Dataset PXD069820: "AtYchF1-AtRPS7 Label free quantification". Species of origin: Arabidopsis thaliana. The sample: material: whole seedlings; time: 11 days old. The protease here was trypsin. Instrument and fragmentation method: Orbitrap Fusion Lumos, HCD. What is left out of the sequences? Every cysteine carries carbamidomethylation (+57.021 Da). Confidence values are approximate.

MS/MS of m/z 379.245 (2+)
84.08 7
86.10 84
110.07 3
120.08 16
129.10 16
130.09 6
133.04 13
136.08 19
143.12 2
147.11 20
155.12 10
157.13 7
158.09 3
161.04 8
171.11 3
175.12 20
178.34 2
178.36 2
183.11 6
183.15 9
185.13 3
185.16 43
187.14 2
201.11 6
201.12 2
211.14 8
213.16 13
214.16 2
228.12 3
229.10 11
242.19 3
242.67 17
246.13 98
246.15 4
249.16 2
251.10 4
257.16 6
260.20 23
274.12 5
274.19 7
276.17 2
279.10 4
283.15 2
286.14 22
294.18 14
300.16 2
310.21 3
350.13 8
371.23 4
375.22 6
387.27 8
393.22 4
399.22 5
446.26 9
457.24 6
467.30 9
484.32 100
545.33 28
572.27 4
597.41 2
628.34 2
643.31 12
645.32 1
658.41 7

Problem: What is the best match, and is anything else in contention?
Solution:
1. VIVADLK (confidence 0.99)

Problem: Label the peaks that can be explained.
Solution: {"imm. K-NH3": 84.08, "imm. L/I": 86.10, "y1-H2O": 129.10, "y1-NH3": 130.09, "y1": 147.11, "a2": 185.16, "b2": 213.16, "y2-H2O": 242.19, "y2": 260.20, "int. VAD": 286.14, "int. ADL": 300.16, "y3": 375.22, "int. IVAD": 399.22, "y4": 446.26, "y5": 545.33, "y6": 658.41}

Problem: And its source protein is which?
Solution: V-type proton ATPase subunit H (VHA-H, Q9LX65), residues 396 to 402 (shared; other genes: 6).